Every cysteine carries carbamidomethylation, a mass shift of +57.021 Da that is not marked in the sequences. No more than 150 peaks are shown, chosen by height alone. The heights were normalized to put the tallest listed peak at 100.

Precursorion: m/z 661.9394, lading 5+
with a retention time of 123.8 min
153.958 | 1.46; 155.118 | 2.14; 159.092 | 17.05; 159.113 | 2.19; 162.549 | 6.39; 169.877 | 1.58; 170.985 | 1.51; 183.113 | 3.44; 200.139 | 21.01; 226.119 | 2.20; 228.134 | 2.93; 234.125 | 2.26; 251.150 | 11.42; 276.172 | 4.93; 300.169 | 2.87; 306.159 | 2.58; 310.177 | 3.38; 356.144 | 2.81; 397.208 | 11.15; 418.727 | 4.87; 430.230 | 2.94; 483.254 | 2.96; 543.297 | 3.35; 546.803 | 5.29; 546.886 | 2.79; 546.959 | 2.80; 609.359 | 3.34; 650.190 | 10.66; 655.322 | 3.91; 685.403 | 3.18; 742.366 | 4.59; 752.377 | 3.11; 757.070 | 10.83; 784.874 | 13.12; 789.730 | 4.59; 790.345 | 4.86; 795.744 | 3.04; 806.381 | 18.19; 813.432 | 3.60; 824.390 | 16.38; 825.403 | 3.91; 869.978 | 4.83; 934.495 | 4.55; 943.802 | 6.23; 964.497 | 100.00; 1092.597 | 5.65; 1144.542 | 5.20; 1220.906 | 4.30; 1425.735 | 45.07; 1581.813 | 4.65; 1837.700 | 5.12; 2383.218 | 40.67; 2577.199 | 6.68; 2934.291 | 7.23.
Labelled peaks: {"159.092": "immonium W", "200.139": "a2", "228.134": "b2", "251.150": "int(IH)", "276.172": "int(FK)", "300.169": "int(LW)", "310.177": "y2", "356.144": "int(PEE)", "397.208": "y3", "546.803": "y9^2", "609.359": "y5", "806.381": "b8-H2O", "813.432": "y13^2", "824.390": "b8", "869.978": "y14^2", "934.495": "y15^2", "964.497": "y8", "1092.597": "y9", "1425.735": "y11", "2383.218": "y20"}
Candidate: NIIHGSDSVDSANKEISLWFKPEELVSYK (prob. 90%)
Formula: C149H229N37O48 | Monoisotopic mass: 3304.6616 Da | Order not shown by the fragments: N1-I2, I3-S8, D10-K14, S17-L18, W19-F20, P22-E24, L25-V26, Y28-K29

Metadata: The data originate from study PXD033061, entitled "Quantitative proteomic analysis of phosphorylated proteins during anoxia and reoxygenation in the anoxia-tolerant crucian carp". The sample material stems from Carassius carassius. Sample details: material: brain; extract: phosphopeptides (TiO2 enrichment). enzyme=trypsin. The instrument in this experiment was Q Exactive.